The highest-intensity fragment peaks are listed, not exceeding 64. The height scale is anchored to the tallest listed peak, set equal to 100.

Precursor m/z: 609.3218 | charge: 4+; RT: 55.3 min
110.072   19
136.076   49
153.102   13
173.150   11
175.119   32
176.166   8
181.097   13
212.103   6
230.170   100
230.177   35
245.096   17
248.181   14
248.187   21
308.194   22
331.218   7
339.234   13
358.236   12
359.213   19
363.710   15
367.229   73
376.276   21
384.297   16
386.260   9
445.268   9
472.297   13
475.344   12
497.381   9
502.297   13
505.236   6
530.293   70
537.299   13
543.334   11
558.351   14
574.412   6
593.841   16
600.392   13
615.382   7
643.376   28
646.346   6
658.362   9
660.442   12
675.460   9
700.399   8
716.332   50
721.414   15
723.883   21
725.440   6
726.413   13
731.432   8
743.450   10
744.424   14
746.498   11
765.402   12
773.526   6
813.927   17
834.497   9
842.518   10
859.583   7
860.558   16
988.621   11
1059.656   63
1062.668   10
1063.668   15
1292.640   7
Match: [+229.1629]-HYITPM[+15.9949]MELK[+229.1629]PNAGSDR (85%); alternatively [+229.1629]-HYITPMM[+15.9949]ELK[+229.1629]PNAGSDR (10%)
Molecular formula: C100[13C]8H174N26[15N]2O31S2
Mass error: +1.3 ppm
Share of listed intensity explained: 50%
Bond coverage: 11 of 16
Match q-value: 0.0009
From protein: Ran-specific GTPase-activating protein (RANBP1, P43487)
Protein positions: 102-118
Taxon: Homo sapiens
Cleavage: one end was not made by the enzyme
Assignments under the best match:
230.170: tag ion
367.229: b1
530.293: b2
716.332: y7
136.076: Y immonium
175.119: y1
643.376: b3
723.883: y11^2+
110.072: H immonium
593.841: y9^2+
363.710: b4-H2O^2+
744.424: b4
502.297: a2
339.234: a1
537.299: y8^2+
726.413: b4-H2O
600.392: ELK[+229.1629] internal
658.362: y10^2+
731.432: MELK[+229.1629] internal
615.382: a3
505.236: y5

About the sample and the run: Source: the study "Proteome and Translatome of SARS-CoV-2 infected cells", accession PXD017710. The sample material stems from Homo sapiens. Sample details: run type: fraction series; material: cells; fraction: 6. Proteins were cut into peptides with trypsin. Peptides were fragmented with HCD and the spectra were recorded on Q Exactive HF.